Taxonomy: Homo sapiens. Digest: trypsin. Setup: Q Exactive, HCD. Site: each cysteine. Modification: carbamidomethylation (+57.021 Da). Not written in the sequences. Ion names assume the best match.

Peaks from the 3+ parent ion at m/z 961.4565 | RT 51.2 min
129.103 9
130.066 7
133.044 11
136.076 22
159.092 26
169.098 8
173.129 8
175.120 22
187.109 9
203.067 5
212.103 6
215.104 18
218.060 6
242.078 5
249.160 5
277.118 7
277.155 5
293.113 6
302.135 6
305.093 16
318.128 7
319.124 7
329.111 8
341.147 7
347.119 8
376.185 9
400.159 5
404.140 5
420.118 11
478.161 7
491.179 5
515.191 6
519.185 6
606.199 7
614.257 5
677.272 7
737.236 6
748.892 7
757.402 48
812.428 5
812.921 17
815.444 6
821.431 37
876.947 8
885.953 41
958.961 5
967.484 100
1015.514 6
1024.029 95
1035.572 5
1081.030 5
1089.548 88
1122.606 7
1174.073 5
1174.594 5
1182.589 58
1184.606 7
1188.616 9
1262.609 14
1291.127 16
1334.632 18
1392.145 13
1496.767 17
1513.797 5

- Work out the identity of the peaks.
  imm C(cam): 133.04
imm Y: 136.08
imm W: 159.09
y1: 175.12
a2: 187.11
DS internal: 203.07
PN internal: 212.10
b2: 215.10
GC internal: 218.06
LY-CO internal: 249.16
LY internal: 277.16
YE internal: 293.11
b3: 302.14
SGC internal: 305.09
WM internal: 318.13
CW-CO internal: 319.12
b4-H2O: 341.15
CW internal: 347.12
GCW internal: 404.14
DSGC internal: 420.12
CWM internal: 478.16
b5: 519.19
y12-NH3 2+: 748.89
y12 2+: 757.40
y13-H2O 2+: 812.43
y13-NH3 2+: 812.92
y13 2+: 821.43
y14-H2O 2+: 876.95
y14 2+: 885.95
y15 2+: 967.48
y16-NH3 2+: 1015.51
y16 2+: 1024.03
y8-NH3: 1035.57
y17-NH3 2+: 1081.03
y17 2+: 1089.55
y9-NH3: 1122.61
y18-NH3 2+: 1174.07
y18 2+: 1182.59
y19 2+: 1262.61
y21 2+: 1334.63
y22 2+: 1392.15
y12-NH3: 1496.77
y12: 1513.80

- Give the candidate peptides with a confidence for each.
  VDSGCWMLYEQPNYSGLQYFLRR [very high]

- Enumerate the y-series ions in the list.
  y1, y12, y13, y14, y15, y16, y17, y18, y19, y21 and y22.

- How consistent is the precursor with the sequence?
  The expected m/z is 961.4511, making the error +5.6 ppm.

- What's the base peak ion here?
  m/z 967.484, ion y15 2+, the last 15 residues (YEQPNYSGLQYFLRR), charge 2+.

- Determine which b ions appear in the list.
  b2, b3 and b5.